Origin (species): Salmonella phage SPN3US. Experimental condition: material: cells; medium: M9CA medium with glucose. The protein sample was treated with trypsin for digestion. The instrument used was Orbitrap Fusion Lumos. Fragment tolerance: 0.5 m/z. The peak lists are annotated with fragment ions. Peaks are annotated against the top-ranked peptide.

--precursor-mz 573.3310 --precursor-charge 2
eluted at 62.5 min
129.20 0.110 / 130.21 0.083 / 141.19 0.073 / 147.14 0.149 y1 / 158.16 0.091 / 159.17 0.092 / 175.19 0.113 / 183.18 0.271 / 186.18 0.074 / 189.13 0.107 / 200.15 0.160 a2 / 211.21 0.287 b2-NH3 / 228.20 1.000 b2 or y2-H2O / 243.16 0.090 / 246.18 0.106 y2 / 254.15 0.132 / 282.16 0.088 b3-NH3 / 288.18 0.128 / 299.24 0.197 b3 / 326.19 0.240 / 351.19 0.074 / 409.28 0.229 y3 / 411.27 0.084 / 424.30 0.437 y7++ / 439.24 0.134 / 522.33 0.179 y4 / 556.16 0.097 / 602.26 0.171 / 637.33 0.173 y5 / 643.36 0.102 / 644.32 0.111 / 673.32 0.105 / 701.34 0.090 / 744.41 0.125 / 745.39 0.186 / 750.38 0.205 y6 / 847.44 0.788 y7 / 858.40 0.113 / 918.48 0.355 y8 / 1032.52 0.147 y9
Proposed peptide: LNAPLDIYVK
Confidence: 0.99
Backbone bonds with an ion: 9 of 9
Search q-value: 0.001
Precursor neutral mass: 1144.647 Da